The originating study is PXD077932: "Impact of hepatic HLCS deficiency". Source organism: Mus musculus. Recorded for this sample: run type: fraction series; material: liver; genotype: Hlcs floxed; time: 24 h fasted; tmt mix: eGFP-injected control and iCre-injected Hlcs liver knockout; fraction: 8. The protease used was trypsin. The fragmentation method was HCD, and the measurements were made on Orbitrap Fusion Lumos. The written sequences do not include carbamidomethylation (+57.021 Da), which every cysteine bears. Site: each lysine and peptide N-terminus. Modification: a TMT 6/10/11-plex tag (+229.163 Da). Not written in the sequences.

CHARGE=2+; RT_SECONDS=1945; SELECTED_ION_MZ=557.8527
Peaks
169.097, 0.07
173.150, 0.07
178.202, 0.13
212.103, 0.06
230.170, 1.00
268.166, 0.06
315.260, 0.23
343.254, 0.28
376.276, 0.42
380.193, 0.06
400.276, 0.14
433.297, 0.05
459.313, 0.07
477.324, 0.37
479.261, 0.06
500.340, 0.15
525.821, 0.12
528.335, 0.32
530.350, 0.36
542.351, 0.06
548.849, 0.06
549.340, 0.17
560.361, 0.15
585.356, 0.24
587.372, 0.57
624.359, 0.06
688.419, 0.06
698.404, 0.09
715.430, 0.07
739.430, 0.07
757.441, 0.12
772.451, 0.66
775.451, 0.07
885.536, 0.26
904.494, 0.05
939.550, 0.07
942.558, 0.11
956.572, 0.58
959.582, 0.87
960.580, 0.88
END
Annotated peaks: y1 = 376.276, y2 = 433.297, y3 = 530.350, y4 = 587.372, y5 = 715.430, y6 = 772.451, b1 = 343.254, b2 = 400.276, b3 = 528.335, b4 = 585.356, b6 = 739.430, y5-NH3 = 698.404, a1 = 315.260, a3 = 500.340, parent-H2O 2+ = 548.849, parent-NH3 2+ = 549.340, int(GPG) = 212.103, intact tag = 230.170
Putative IDs:
* LGQGPGK (confidence 99%)
Modified residues: only the fixed ones; Calculated monoisotopic mass: 1113.6912 Da; Explained intensity: 53%; Backbone bonds with an ion: 6 of 6; Species: Mus musculus; Order not shown by the fragments: none